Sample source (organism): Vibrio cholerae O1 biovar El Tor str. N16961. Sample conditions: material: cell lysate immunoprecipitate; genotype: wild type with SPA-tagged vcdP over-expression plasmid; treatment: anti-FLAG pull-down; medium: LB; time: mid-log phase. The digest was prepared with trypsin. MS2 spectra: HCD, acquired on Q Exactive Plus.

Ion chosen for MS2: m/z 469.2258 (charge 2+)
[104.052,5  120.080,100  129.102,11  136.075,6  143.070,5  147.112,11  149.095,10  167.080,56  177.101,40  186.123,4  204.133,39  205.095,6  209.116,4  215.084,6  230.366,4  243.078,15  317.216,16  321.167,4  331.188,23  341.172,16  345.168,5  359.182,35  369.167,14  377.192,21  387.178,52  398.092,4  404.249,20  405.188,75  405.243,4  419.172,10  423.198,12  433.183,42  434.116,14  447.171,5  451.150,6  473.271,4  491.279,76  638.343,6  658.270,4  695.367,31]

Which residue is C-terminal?
K = lysine.

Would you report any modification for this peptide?
Yes, as follows: cyclisation to pyroglutamate on the N-terminus.

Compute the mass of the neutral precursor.
Using (m/z − 1.00728) × 2, the mass is 936.437 Da.

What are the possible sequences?
[Gln->pyro-Glu]-QMGFSSLGK (prob. 0.99)

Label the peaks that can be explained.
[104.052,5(imm. M)  120.080,100(imm. F)  129.102,11(y1-H2O)  136.075,6(unknown)  143.070,5(unknown)  147.112,11(y1)  149.095,10(unknown)  167.080,56(unknown)  177.101,40(GF-CO internal)  186.123,4(y2-H2O)  204.133,39(y2)  205.095,6(GF internal)  209.116,4(unknown)  215.084,6(a2)  230.366,4(unknown)  243.078,15(b2)  317.216,16(y3)  321.167,4(unknown)  331.188,23(unknown)  341.172,16(unknown)  345.168,5(unknown)  359.182,35(unknown)  369.167,14(unknown)  377.192,21(unknown)  387.178,52(unknown)  398.092,4(unknown)  404.249,20(y4)  405.188,75(unknown)  405.243,4(unknown)  419.172,10(a4)  423.198,12(unknown)  433.183,42(unknown)  434.116,14(unknown)  447.171,5(b4)  451.150,6(unknown)  473.271,4(y5-H2O)  491.279,76(y5)  638.343,6(y6)  658.270,4(unknown)  695.367,31(y7)]

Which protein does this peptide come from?
Acetyltransferase RfbO, CysE/LacA/LpxA/NodL family (VC_0252, H9L4Q4), residues 14 to 22.

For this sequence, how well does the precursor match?
Using the theoretical m/z of 469.2260, one obtains an error of -0.5 ppm.

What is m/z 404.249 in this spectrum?
m/z 404.249 represents y4, namely the last 4 residues (SLGK), charge 1+.

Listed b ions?
b2 and b4.